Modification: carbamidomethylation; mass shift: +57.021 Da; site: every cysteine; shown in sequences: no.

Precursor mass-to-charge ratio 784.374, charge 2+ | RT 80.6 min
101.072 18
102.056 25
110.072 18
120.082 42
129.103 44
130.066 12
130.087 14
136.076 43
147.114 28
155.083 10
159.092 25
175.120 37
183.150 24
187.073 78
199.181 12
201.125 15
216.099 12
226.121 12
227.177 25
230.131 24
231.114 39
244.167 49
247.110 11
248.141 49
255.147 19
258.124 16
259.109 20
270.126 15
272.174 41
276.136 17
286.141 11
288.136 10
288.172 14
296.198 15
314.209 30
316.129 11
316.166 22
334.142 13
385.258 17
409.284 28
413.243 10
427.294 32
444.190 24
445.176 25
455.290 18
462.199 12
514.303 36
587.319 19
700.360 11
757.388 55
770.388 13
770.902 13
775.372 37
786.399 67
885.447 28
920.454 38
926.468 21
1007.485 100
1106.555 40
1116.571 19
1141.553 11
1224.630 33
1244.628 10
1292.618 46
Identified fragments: 175.12 y1, 272.17 y2, 385.26 y3, 514.30 y4, 700.36 y6, 757.39 y7, 920.45 y8, 1007.49 y9, 1106.56 y10, 1292.62 y12, 276.14 b2, 462.20 b4, 255.15 y2-NH3, 258.12 b2-H2O, 259.11 b2-NH3, 316.13 b3-NH3, 444.19 b4-H2O, 445.18 b4-NH3, 101.07 a1, 248.14 a2, 775.37 precursor-H2O^2, 187.07 GE internal, 286.14 GEV internal, 334.14 FGE internal, 102.06 imm(E), 120.08 imm(F), 136.08 imm(Y)
Candidates, best first:
#1 QFGEVSYGAN(deam)EIPR [very high, 98%]
Mods: deamidation on N10
Molecular formula: C69H102N18O24
Bonds covered: 10 of 13
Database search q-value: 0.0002
Source protein: Mitochondrial import inner membrane translocase subunit TIM54 (TIM54, P48990)
Neutral mass: 1566.733 Da
Order not fixed by the main ion series: Q1-F2, G3-E4, A9-N10

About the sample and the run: The sample was taken from Candida albicans. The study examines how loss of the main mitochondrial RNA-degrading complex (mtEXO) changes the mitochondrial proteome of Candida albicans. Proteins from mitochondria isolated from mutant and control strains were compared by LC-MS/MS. Conditions of this sample: material: isolated mitochondria; extract: FASP trypsin digest. The proteins underwent trypsin digestion. The instrument in this experiment was LTQ Orbitrap Elite; ions were fragmented by HCD.